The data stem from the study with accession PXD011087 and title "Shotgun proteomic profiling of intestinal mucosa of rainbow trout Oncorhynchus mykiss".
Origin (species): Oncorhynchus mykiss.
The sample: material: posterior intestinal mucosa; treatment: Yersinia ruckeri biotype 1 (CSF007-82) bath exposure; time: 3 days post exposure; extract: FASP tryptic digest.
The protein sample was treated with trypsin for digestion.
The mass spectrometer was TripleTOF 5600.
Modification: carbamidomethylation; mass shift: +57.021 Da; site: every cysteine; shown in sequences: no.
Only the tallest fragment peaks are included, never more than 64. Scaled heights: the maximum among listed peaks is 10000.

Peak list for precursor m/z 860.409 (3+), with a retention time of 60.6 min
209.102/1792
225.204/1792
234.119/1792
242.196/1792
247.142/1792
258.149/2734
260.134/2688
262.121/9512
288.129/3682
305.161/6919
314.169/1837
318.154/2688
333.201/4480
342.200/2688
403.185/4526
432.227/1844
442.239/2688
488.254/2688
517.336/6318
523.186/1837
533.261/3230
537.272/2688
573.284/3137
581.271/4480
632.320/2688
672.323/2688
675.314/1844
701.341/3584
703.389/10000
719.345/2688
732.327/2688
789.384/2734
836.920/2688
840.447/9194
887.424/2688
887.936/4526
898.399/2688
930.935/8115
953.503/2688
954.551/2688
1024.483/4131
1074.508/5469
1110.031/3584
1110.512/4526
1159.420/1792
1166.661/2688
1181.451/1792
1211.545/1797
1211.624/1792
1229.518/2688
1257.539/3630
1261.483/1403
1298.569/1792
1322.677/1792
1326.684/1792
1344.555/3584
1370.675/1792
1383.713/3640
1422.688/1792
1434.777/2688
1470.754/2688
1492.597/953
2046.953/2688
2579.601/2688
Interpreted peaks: y5 at 517.336, y7 +AD at 703.389, y8 +H at 840.447, y12 at 1166.661, y13 +C at 1326.684, y14 +G at 1383.713, y15 +S at 1470.754, y18^2 +TDS at 887.424, y19^2 +S at 930.935, y20 +W at 2046.953, y21^2 +T at 1074.508, y22^2 +A at 1110.031, b3 +GGF at 262.121, b5 +VA at 432.227, b6 +T at 533.261, b7 +W at 719.345, b7-H2O at 701.341, a3 at 234.119
Hits:
1. GGFVATWSTDSSGCGGVIHADTGVIK (confidence 0.99)
PTMs: only the fixed ones
Molecular formula: C111H171N31O38S
Matched intensity: 39%
Cleavages seen: 13 of 25
Measured neutral mass: 2578.205 Da